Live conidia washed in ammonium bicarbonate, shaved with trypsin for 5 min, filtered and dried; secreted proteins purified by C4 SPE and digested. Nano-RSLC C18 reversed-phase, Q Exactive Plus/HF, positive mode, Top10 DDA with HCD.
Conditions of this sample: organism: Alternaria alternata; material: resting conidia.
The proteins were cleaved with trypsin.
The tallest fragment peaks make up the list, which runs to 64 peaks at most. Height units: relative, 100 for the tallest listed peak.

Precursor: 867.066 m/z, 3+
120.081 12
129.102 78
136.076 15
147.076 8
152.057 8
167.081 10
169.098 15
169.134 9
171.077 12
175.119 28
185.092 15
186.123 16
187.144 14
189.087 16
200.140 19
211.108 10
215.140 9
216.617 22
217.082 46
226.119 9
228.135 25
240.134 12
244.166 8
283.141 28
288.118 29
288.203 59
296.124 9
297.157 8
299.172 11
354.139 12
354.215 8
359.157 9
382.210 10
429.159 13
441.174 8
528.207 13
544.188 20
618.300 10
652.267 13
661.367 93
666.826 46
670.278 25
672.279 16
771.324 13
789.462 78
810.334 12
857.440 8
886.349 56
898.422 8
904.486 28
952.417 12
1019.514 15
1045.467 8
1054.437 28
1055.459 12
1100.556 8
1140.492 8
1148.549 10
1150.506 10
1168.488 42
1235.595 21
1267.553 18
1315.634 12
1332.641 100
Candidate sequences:
- TDAASSHTDPANVPSEDDKPFEIR, 99%
Mods: none; Molecular formula: C109H167N31O43; Monoisotopic mass: 2598.1834 Da; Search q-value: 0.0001; Neutral mass: 2598.176 Da; Peptide ends: one end was not made by the enzyme; Order taken from the database: T1-D2, S5-H7, P10-A11, P20-E22
Ion assignments: 120.08 is Imm-F, 167.08 is internal PS-H2O, 169.10 is internal PA, 175.12 is y(1), 185.09 is internal PS, 189.09 is a(2), 217.08 is b(2), 283.14 is internal PAN, 288.12 is b(3), 288.20 is y(2), 354.14 is internal HTD, 359.16 is b(4), 382.21 is internal PANV, 429.16 is internal PSED, 441.17 is internal SHTD, 544.19 is internal PSEDD, 618.30 is y(10)^2+, 652.27 is b(7)-H2O, 661.37 is y(5), 666.83 is y(11)^2+, 670.28 is b(7), 672.28 is internal PSEDDK, 771.32 is b(8), 789.46 is y(6), 886.35 is b(9), 904.49 is y(7), 1019.51 is y(8), 1054.44 is b(11), 1140.49 is a(12), 1148.55 is y(9), 1168.49 is b(12), 1235.60 is y(10), 1267.55 is b(13), 1332.64 is y(11)